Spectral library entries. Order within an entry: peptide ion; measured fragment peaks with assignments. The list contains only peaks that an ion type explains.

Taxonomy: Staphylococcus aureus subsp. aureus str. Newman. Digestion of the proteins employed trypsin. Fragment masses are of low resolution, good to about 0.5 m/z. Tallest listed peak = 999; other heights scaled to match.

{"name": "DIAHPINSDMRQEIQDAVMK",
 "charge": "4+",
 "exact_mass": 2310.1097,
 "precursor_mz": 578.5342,
 "mz": [201.04, 229.16, 377.20, 378.06, 691.48, 695.12, 732.55, 754.48, 761.40, 775.89, 811.06, 832.85, 938.13],
 "RelativeIntensity": [50, 25, 35, 11, 112, 999, 36, 248, 25, 32, 123, 28, 211],
 "assignment": ["a2", "b2", "y3", "y3 isotope", "y6", "y18+++", "y12++", "b13++", "b7", "y13++", "b14++", "y14++", "y16++"]}
Estimated confidence: 0.99

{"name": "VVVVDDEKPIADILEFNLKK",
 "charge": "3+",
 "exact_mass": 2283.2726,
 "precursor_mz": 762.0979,
 "mz": [298.22, 397.36, 502.57, 630.36, 641.19, 649.54, 663.24, 696.36, 701.10, 729.19, 778.54, 829.77, 884.62, 887.20, 891.59, 892.54, 944.86, 994.36, 1004.69, 1005.71, 1043.88, 1093.50, 1119.89, 1190.80, 1280.72, 1281.87, 1393.74, 1394.91, 1401.07],
 "RelativeIntensity": [49, 14, 36, 37, 61, 64, 148, 870, 68, 147, 83, 99, 26, 192, 102, 64, 683, 719, 26, 47, 999, 46, 21, 12, 35, 22, 11, 11, 29],
 "assignment": ["b3", "b4", "y4", "y16+++", "b12++", "y5", "y17+++", "y18+++", "y12++", "y19+++", "y6", "y14++", "b8", "y15++", "y7", "y7 isotope", "y16++", "y17++", "y8", "b18++", "y18++", "y19++", "y9", "y10", "b12", "b12 isotope", "b13", "b13 isotope", "y12"]}
Estimated confidence: 0.99

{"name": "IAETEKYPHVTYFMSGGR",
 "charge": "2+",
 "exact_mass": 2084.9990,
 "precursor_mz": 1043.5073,
 "mz": [507.29, 526.33, 544.26, 577.83, 672.31, 799.42, 807.41, 817.42, 835.47, 836.51, 887.06, 918.45, 919.56, 1017.52, 1018.52, 1154.61, 1155.71, 1168.58, 1169.77, 1234.68, 1235.85, 1251.64, 1252.63, 1414.70, 1432.79, 1542.65, 1710.93, 1712.00],
 "RelativeIntensity": [14, 31, 31, 22, 42, 31, 27, 222, 325, 100, 101, 111, 70, 59, 24, 47, 36, 73, 31, 24, 13, 999, 603, 316, 22, 38, 17, 17],
 "assignment": ["y5", "b5-H2O", "b5", "y10++", "b6", "y7-H2O", "a7", "y7 or b7-H2O", "b7", "b7 isotope", "y15++", "y8", "y8 isotope", "y9", "y9 isotope", "y10", "y10 isotope", "b10", "b10 isotope", "y11-NH3", "y11-NH3 isotope", "y11", "y11 isotope", "y12", "b12", "y13", "b14", "b14 isotope"]}
Estimated confidence: 0.99

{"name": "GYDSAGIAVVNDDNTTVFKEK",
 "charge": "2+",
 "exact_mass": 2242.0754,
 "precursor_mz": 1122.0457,
 "mz": [533.23, 551.29, 636.28, 646.25, 650.49, 664.35, 707.43, 751.56, 806.55, 816.48, 834.47, 852.48, 875.57, 933.44, 954.57, 966.66, 1012.02, 1063.67, 1081.67, 1196.76, 1292.74, 1310.74, 1311.68, 1391.62, 1392.73, 1409.73, 1410.72, 1508.78, 1562.86, 1579.95, 1580.93, 1675.01, 1693.04, 1749.98],
 "RelativeIntensity": [71, 231, 52, 93, 72, 89, 50, 76, 52, 61, 239, 75, 132, 94, 315, 264, 48, 88, 226, 140, 59, 677, 47, 82, 111, 999, 51, 574, 74, 811, 64, 53, 69, 209],
 "assignment": ["b6-H2O", "b6", "a7", "b7-H2O", "y5", "b7", "a8", "y6", "a9", "b9-H2O", "b9", "y7", "y16++", "b10", "y18++", "y8", "y19++", "y9-H2O", "y9", "y10", "y11-H2O", "y11", "y11 isotope", "b14", "y12-NH3", "y12", "y12 isotope", "y13", "y14-NH3", "y14", "y14 isotope", "y15-H2O", "y15", "y16"]}
Estimated confidence: 0.99

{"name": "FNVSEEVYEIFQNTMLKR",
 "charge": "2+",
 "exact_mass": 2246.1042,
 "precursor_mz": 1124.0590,
 "mz": [648.49, 706.33, 762.39, 787.54, 788.37, 805.47, 836.31, 872.53, 890.49, 891.61, 944.26, 968.50, 993.64, 1020.72, 1037.63, 1038.69, 1079.58, 1080.46, 1097.64, 1150.80, 1151.73, 1192.78, 1193.73, 1210.48, 1279.78, 1280.75, 1425.88, 1426.79, 1442.89, 1443.83, 1541.96, 1543.00, 1654.07, 1671.00],
 "RelativeIntensity": [74, 98, 250, 75, 113, 186, 93, 95, 394, 131, 339, 144, 191, 133, 999, 486, 102, 105, 103, 723, 286, 65, 74, 123, 505, 350, 158, 96, 977, 479, 353, 219, 71, 103],
 "assignment": ["y5", "b6", "y6", "b7-H2O", "b7-NH3", "b7", "y13++", "y7-H2O", "y7", "y7 isotope", "y15++", "b8", "y16++", "y8-NH3", "y8", "y8 isotope", "b9-H2O", "b9-NH3", "b9", "y9", "y9 isotope", "b10-H2O", "b10-NH3", "b10", "y10", "y10 isotope", "y11-NH3", "y11-NH3 isotope", "y11", "y11 isotope", "y12", "y12 isotope", "y13-NH3", "y13"]}
Estimated confidence: 0.99